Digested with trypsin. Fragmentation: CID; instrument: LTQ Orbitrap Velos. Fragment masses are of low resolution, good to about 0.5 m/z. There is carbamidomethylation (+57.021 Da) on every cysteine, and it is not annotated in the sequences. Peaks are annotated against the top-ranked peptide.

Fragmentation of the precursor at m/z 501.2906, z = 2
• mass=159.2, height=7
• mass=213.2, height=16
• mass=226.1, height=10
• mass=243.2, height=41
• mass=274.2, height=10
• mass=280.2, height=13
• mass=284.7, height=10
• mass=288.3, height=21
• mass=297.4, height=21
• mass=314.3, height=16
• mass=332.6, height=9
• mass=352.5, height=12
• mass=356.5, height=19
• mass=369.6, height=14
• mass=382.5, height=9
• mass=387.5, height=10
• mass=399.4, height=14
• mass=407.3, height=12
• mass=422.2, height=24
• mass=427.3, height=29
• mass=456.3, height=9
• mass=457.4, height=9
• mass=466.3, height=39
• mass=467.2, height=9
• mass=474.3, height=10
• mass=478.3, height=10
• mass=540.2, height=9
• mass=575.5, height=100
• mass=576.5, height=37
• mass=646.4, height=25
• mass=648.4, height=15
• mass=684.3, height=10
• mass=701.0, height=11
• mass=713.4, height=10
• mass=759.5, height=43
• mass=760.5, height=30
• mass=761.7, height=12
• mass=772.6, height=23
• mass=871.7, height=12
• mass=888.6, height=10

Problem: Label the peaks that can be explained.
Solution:
575.5: y5
759.5: y7
243.2: b2
576.5: y5 13C
427.3: b4
646.4: y6
288.3: y5²⁺
478.3: y4
888.6: y8
274.2: y2

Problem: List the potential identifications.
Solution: LELAPFGVR, 0.99

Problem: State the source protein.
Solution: Oxidoreductase, short-chain dehydrogenase/reductase family (PP_1274, Q88ND8), residues 155 to 163.